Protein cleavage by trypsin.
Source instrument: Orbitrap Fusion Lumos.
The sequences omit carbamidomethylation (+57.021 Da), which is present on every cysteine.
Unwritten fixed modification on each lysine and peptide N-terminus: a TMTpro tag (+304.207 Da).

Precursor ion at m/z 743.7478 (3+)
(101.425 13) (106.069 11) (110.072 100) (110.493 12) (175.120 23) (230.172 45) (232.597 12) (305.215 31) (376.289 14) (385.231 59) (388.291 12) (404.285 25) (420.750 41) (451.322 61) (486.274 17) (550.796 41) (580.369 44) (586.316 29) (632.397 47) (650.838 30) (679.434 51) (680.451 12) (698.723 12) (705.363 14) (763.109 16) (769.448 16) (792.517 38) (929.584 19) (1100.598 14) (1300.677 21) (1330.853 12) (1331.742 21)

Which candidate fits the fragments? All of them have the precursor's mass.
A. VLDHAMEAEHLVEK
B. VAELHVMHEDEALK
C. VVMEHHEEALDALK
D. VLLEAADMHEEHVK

A. Looking at matched b and y ions, we get 15 for A, 2 for B, 2 for C and 2 for D.

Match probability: 0.99
Peak assignments: 110.072: immonium H, 305.215: cleaved tag, 376.289: a1, 385.231: b4 2+, 404.285: b1, 420.750: b5 2+, 451.322: y1, 486.274: b6 2+, 550.796: b7 2+, 580.369: y2, 586.316: b8 2+, 632.397: b3, 650.838: b9 2+, 679.434: y3, 769.448: b4, 792.517: y4, 929.584: y5, 1100.598: b7, 1300.677: b9